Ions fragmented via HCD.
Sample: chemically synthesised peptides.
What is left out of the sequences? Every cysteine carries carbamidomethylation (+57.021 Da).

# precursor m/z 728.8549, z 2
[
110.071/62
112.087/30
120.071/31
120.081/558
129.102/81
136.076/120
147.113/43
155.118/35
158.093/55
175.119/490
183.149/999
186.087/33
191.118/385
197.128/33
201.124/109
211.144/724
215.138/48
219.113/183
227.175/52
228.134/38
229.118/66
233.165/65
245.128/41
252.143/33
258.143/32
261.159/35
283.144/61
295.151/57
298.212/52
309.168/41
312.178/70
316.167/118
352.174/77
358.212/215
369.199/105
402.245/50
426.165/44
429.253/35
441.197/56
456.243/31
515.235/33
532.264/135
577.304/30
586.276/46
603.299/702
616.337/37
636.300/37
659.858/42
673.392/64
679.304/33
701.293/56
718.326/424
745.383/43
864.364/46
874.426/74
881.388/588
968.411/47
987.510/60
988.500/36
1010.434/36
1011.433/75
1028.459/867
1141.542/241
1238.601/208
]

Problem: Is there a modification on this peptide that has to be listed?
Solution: No reportable modification.

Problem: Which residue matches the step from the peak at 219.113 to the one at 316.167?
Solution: A difference of 97.054 is observed; it matches proline (P), residue mass 97.053.

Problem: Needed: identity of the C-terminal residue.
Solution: Arginine, i.e. R.

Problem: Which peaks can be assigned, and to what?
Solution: y1+ +R at 175.119, y2+ +H at 312.178, y3+ +G at 369.199, y4+ +Y at 532.264, y5+ +A at 603.299, y6+ +D at 718.326, y7+ +Y at 881.388, y7++ at 441.197, y8+ +F at 1028.459, y9+ +L at 1141.542, y10+ +P at 1238.601, b2+ +AF at 219.113, b3+ +P at 316.167, b4+ +L at 429.253, y1-NH3+ at 158.093, y2-NH3+ at 295.151, y3-NH3+ at 352.174, y4-NH3+ at 515.235, y5-NH3+ at 586.276, y6-NH3+ at 701.293, y7-NH3+ at 864.364, y8-NH3+ at 1011.433, a2+ at 191.118, internal PL-CO at 183.149, internal PL at 211.144, internal LF-CO at 233.165, internal FP at 245.128, internal LF at 261.159, internal FPL at 358.212, internal FYD at 426.165, internal PLFYD at 636.300, Imm-H at 110.071, Imm-R-NH3 at 112.087, Imm-F at 120.081, Imm-Y at 136.076

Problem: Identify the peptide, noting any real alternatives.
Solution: AFPLFYDAYGHR, secure, 99%

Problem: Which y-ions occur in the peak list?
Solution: y1, y2, y3, y4, y5, y6, y7, y8, y9 and y10.

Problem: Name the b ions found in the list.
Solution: b2, b3 and b4.